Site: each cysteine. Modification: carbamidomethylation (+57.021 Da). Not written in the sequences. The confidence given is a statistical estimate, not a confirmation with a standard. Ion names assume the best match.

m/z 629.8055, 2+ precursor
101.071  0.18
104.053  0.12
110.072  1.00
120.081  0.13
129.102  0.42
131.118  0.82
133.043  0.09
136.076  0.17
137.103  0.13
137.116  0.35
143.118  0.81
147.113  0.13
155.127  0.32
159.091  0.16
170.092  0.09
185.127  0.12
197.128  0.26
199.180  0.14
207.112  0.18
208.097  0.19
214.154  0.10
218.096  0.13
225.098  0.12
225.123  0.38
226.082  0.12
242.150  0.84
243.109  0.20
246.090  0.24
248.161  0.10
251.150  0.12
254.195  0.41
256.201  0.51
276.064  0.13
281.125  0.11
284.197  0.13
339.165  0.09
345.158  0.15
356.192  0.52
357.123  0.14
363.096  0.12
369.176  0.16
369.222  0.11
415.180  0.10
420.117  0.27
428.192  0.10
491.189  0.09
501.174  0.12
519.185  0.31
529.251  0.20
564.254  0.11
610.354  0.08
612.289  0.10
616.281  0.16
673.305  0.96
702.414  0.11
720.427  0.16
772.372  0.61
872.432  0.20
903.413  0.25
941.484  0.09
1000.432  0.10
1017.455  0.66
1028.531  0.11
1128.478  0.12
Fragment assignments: imm Q 101.071, imm M 104.053, imm C(cam) 133.043, y1-H2O 137.116, y1 155.127, a2 214.154, b2-NH3 225.123, b2 242.150, y2 254.195, b3-NH3 339.165, int(NMV) 345.158, b3 356.192, int(SCD) 363.096, y3 369.222, int(GSCD) 420.117, y4 529.251, y10-H2O^2 564.254, y5 616.281, y6 673.305, y7 772.372, y8 903.413, y9-NH3 1000.432, y9 1017.455, y10-NH3 1128.478
Rank 1: IQNMVGSCDVK[Label:13C(6)15N(2)]
How sure: 0.99
Not ruled out: none close
Monoisotopic mass: 1257.5937 Da
Precursor error: +2.2 ppm
Share of listed intensity explained: 46%
Bond coverage: 9 of 10
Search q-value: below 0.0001
Organism: Homo sapiens
Neutral mass: 1257.596 Da
Order not shown by the fragments: I1-Q2

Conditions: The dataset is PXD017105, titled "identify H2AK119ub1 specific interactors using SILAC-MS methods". Sample source (organism): Homo sapiens. Sample details: strain: HEK293T; material: nuclear extract pull-down; extract: mononucleosome pull-down, in-gel digest; bait: H2AK119ub1 mononucleosome and unmodified H2A mononucleosome mixed. The peptides result from digestion with trypsin. Instrument: Q Exactive; fragmentation: HCD.